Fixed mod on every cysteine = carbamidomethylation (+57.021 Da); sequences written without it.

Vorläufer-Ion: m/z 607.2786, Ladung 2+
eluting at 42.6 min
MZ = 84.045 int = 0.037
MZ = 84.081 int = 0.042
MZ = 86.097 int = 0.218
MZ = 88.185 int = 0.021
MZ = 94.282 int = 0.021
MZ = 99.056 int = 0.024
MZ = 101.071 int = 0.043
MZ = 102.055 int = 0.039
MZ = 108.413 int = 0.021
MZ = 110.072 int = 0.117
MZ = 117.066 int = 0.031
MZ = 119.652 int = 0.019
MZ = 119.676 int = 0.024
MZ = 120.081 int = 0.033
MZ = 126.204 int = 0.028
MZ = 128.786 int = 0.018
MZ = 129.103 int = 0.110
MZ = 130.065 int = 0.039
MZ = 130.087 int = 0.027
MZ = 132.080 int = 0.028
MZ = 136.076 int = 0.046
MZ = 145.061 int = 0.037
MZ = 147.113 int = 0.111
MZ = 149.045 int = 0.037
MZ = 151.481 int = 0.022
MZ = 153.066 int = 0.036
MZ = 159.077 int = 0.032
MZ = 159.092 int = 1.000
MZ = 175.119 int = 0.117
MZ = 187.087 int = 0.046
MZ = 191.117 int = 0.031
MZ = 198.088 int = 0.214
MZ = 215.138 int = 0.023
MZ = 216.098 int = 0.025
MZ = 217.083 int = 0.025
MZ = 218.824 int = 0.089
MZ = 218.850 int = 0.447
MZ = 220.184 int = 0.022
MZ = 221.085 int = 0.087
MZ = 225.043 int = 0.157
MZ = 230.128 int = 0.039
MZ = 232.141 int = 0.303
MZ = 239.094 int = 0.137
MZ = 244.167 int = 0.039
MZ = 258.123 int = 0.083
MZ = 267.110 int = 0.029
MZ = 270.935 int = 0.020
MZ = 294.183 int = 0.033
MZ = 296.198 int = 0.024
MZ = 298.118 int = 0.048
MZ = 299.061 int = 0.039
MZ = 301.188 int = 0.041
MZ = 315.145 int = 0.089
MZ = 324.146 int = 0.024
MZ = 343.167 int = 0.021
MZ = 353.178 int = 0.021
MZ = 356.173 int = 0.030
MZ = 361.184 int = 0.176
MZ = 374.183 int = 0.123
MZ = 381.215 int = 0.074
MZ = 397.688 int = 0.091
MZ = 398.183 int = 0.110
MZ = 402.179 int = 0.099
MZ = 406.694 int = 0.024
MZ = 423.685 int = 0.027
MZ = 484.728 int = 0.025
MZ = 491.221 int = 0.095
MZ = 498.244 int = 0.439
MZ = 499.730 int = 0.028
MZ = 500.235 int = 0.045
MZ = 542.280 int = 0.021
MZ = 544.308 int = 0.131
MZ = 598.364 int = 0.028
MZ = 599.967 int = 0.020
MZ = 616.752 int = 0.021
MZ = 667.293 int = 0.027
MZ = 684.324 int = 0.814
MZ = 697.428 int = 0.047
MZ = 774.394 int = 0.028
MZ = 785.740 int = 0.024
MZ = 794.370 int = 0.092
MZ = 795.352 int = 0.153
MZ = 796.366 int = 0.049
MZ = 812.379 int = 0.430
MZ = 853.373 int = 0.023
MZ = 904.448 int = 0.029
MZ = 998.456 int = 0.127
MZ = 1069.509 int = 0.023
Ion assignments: 84.05 -> imm E-H2O; 101.07 -> imm Q; 102.06 -> imm E; 110.07 -> imm H; 117.07 -> a2; 145.06 -> b2; 159.08 -> internal SA; 159.09 -> imm W; 175.12 -> y1; 198.09 -> b3-H2O; 216.10 -> b3; 230.13 -> internal AW-CO; 232.14 -> y2; 258.12 -> internal AW; 267.11 -> internal HE; 315.15 -> internal WQ; 324.15 -> internal WH; 361.18 -> y3; 374.18 -> a4; 397.69 -> y6-H2O++; 398.18 -> y6-NH3++; 402.18 -> b4; 406.69 -> y6++; 491.22 -> y7-NH3++; 498.24 -> y4; 499.73 -> y7++; 667.29 -> y5-NH3; 684.32 -> y5; 794.37 -> y6-H2O; 795.35 -> y6-NH3; 812.38 -> y6; 853.37 -> b7; 998.46 -> y7; 1069.51 -> y8
Possible identities:
#1 GSAWQWHEGR, probability 99%
Modifications: none | Calculated monoisotopic mass: 1212.5425 Da | Precursor error: +0.2 ppm | Bonds covered: 8 of 9 | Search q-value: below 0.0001 | Protein match: alpha-glucosidase (Mal-A5, Q5U124) | Position in protein: 188-197 | Species: Drosophila melanogaster | Observed mass: 1212.543 Da

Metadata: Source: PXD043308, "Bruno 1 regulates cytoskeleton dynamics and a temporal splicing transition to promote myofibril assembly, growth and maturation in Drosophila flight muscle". The sample originates from Drosophila melanogaster. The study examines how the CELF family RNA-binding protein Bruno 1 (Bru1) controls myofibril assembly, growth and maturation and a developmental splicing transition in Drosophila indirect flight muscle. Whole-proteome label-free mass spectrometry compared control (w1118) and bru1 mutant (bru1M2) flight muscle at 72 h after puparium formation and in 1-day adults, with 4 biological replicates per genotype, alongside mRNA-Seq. The digest was prepared with trypsin. Precursors were fragmented using HCD; instrument: Q Exactive HF.